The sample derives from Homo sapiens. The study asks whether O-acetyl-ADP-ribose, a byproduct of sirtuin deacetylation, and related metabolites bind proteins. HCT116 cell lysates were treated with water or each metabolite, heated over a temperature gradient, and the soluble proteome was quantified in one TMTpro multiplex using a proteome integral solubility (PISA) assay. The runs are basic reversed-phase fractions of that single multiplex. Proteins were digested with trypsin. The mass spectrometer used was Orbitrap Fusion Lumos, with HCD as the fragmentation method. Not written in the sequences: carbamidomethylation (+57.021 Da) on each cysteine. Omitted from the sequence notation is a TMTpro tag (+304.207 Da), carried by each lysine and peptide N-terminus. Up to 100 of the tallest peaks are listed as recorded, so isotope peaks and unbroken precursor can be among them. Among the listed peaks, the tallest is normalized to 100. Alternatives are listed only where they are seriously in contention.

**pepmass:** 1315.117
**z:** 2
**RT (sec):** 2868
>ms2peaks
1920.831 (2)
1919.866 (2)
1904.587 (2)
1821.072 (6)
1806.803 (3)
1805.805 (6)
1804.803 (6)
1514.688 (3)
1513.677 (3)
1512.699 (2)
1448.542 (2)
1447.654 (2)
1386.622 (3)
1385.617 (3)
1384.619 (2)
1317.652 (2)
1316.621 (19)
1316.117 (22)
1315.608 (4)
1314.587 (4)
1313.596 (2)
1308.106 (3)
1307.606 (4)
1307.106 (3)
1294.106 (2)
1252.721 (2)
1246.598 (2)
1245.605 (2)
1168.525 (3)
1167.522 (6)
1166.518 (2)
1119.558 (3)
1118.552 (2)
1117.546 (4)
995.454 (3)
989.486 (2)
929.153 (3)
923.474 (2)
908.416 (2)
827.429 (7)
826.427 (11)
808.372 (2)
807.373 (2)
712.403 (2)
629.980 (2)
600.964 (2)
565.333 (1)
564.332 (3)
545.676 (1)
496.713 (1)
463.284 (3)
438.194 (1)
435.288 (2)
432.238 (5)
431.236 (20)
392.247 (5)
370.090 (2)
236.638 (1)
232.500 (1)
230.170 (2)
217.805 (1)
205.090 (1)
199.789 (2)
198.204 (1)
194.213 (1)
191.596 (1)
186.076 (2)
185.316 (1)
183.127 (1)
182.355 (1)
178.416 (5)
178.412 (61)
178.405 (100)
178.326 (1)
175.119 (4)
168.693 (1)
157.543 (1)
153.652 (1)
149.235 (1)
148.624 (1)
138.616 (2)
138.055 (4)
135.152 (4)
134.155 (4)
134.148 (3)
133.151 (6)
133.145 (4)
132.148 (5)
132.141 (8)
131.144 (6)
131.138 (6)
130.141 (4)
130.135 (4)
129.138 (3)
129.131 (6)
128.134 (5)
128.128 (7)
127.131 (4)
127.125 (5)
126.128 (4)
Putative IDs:
* SATFDYQQAFGNSTGGFDGQAR (confidence 0.99)
Calculated mass: 2628.2165 Da | Backbone bonds with an ion: 13 of 21 | From protein: RNA-binding protein 14 (RBM14, Q96PK6) | Protein positions: 182-203 | Taxon: Homo sapiens | Order not fixed by the main ion series: F4-D5, A9-F10, G11-N12, G15-D18, G19-A21
Matched peaks: 175.12 y1, 431.24 y4, 807.37 y8, 908.42 y9, 995.45 y10, 1166.52 y12, 1384.62 y14, 392.25 b1, 463.28 b2, 564.33 b3, 826.43 b5, 989.49 b6, 1117.55 b7, 1245.61 b8, 1919.87 b16-NH3, 435.29 a2, 126.13 reporter ion, 127.13 reporter ion, 127.13 reporter ion, 128.13 reporter ion, 128.13 reporter ion, 129.13 reporter ion, 129.14 reporter ion, 130.14 reporter ion, 130.14 reporter ion, 131.14 reporter ion, 131.14 reporter ion, 132.14 reporter ion, 132.15 reporter ion, 133.15 reporter ion, 133.15 reporter ion, 134.15 reporter ion, 134.16 reporter ion, 135.15 reporter ion, 432.24 y4 isotope, 565.33 b3 isotope, 808.37 y8 isotope, 827.43 b5 isotope, 1118.55 b7 isotope, 1119.56 b7 2nd isotope, 1246.60 b8 isotope, 1385.62 y14 isotope, 1386.62 y14 2nd isotope